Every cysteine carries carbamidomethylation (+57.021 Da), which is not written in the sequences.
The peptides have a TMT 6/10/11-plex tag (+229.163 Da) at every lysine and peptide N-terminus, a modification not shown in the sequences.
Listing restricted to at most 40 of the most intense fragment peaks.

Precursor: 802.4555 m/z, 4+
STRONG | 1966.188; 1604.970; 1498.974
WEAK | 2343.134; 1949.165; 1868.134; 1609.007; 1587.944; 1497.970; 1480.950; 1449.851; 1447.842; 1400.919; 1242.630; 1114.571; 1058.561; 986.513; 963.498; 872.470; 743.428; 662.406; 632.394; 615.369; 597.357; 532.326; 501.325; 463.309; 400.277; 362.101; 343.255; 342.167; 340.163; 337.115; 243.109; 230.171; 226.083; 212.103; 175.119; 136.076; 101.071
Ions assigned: 175.119 [y1+] | 532.326 [y4+] | 1400.919 [y8+] | 1497.970 [y9+] | 1868.134 [y12+] | 343.255 [b1+] | 400.277 [b2+] | 501.325 [b3+] | 615.369 [b4+] | 743.428 [b5+] | 872.470 [b6+] | 986.513 [b7+] | 1114.571 [b8+] | 1242.630 [b9+] | 1480.950 [y9-NH3+] | 1609.007 [y10-NH3+] | 597.357 [b4-H2O+] | 340.163 [QPN internal] | 101.071 [immonium Q] | 230.171 [whole tag]
Putative IDs: {"LGTNQENQQPNQQPPGKKPFLR": "99%"}
Mods: only the fixed ones; Mass error: +0.0 ppm; Intensity explained: 34%; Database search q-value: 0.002; From protein: Kinesin-like protein KIF20A (KIF20A, O95235); Species: Homo sapiens; Measured neutral mass: 3205.793 Da

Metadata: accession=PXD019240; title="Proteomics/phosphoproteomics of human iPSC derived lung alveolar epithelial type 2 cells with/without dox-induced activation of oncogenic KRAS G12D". Sampled organism(s): Homo sapiens. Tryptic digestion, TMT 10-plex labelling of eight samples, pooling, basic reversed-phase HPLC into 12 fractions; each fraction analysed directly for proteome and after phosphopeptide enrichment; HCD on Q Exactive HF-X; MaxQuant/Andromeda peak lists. The sample: strain: iPSC line with NKX2-1 GFP and SFTPC tdTomato reporters; material: iPSC-derived alveolar epithelial type 2 cells; genotype: doxycycline-inducible KRAS G12D in AAVS1; extract: whole proteome; tmt mix: doxycycline vs vehicle. Protease for the digest: trypsin. Acquisition instrument: Q Exactive HF-X. Multiply charged fragments may be listed at their singly charged m/z, since the data were charge-deconvoluted.